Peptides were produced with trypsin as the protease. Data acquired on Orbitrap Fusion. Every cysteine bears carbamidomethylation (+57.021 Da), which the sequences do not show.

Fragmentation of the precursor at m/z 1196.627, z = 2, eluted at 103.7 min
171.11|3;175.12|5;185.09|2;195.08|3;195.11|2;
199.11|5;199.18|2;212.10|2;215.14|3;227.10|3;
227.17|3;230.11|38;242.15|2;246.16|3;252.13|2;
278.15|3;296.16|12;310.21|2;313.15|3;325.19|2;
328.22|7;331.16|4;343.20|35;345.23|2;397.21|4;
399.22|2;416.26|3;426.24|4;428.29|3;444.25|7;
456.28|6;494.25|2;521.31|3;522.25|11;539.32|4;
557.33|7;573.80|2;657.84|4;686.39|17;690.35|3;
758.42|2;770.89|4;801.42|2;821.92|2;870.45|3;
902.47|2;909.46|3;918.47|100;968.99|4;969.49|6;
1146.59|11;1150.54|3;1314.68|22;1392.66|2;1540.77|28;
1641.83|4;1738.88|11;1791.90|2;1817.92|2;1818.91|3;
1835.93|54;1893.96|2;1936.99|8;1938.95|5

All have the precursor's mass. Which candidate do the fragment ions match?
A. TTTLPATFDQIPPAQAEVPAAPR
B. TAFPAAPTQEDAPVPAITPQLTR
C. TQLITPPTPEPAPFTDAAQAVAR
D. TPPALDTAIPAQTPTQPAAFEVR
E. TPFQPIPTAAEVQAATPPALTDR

(C)
Count the b and y ions that match: 1 for A, 1 for B, 23 for C, 3 for D and 3 for E.

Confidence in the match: 0.99
Assigned peaks: {"y1": 175.12, "y2": 246.16, "y3": 345.23, "y4": 416.26, "y7": 686.39, "y8": 801.42, "y9": 902.47, "y11": 1146.59, "y11^2": 573.80, "y13": 1314.68, "y13^2": 657.84, "y15": 1540.77, "y15^2": 770.89, "y16": 1641.83, "y17": 1738.88, "y18": 1835.93, "y18^2": 918.47, "y19": 1936.99, "y19^2": 968.99, "b2": 230.11, "b3": 343.20, "b4": 456.28, "b5": 557.33, "y18-H2O": 1817.92, "y18-NH3": 1818.91, "y18-H2O^2": 909.46, "b2-H2O": 212.10, "b3-H2O": 325.19, "b5-H2O": 539.32, "a4": 428.29, "internal-AV": 171.11, "internal-PP": 195.11, "internal-TP": 199.11, "internal-LI-CO": 199.18, "internal-IT": 215.14, "internal-PE": 227.10, "internal-LI": 227.17, "internal-QL": 242.15, "internal-TPP-H2O": 278.15, "internal-TPP": 296.16, "internal-LIT-H2O": 310.21, "internal-LIT": 328.22, "internal-TPPT": 397.21, "internal-PPTPE": 522.25, "y19^2 13C": 969.49}